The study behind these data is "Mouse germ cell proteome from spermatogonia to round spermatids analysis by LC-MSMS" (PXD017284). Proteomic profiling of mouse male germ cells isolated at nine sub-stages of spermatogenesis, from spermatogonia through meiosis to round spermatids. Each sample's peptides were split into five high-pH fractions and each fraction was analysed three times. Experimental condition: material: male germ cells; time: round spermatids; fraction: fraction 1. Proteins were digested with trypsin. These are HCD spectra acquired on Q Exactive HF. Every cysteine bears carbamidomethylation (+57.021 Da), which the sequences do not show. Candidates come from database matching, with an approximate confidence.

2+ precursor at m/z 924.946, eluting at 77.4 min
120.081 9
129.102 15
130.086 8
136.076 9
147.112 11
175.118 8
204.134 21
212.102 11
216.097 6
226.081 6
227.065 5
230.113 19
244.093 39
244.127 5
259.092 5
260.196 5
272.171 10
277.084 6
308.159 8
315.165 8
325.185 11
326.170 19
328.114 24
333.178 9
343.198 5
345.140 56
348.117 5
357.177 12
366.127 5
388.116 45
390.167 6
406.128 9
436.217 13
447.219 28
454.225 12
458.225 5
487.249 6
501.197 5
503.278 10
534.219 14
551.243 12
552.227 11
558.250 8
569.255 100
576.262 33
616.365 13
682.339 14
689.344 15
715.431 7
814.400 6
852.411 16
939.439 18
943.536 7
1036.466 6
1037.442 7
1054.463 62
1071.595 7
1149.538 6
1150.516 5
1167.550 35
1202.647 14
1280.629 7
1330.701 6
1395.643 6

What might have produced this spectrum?
1. EEM[+15.9949]LQMQDIVLNEIK 90%

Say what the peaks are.
129.102: y1-18, 130.086: y1-17, 147.112: y1, 259.092: b2, 260.196: y2, 388.116: b3-18, 406.128: b3, 501.197: b4-18, 503.278: y4, 616.365: y5, 715.431: y6, 943.536: y8, 1071.595: y9, 1202.647: y10, 1330.701: y11